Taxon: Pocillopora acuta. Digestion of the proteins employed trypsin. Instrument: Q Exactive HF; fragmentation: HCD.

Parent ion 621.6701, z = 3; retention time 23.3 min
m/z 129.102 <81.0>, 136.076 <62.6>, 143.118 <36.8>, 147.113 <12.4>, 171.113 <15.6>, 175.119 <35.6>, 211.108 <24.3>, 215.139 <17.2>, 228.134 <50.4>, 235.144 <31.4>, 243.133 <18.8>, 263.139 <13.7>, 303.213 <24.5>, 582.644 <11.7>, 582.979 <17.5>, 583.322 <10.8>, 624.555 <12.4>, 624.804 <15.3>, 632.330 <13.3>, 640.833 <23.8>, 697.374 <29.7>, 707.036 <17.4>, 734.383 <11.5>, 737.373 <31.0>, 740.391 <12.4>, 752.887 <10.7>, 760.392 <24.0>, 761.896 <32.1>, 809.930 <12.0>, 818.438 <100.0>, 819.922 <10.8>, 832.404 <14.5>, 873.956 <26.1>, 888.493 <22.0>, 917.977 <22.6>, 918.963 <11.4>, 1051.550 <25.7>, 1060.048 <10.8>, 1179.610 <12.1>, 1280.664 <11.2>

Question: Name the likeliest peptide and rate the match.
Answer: VQLELTQYKQEAEKR (0.99)

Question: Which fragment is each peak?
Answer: 136.076 is Y immonium; 175.119 is y1; 211.108 is b2-NH3; 215.139 is int LT; 228.134 is b2; 243.133 is int LE; 303.213 is y2; 632.330 is y5; 640.833 is y10²⁺; 697.374 is y11²⁺; 752.887 is y12-H2O²⁺; 760.392 is y6; 761.896 is y12²⁺; 809.930 is y13-NH3²⁺; 818.438 is y13²⁺; 873.956 is y14-NH3²⁺; 888.493 is y7; 1051.550 is y8; 1179.610 is y9; 1280.664 is y10

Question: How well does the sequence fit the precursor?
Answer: With a calculated m/z of 621.6705, the error comes to -0.7 ppm.

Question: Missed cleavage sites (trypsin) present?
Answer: It contains 2, located after K9 and K14.

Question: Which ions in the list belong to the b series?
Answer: b2.

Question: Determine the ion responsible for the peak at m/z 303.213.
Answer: m/z 303.213 is labelled y2, which refers to the last 2 residues (KR), charge 1+.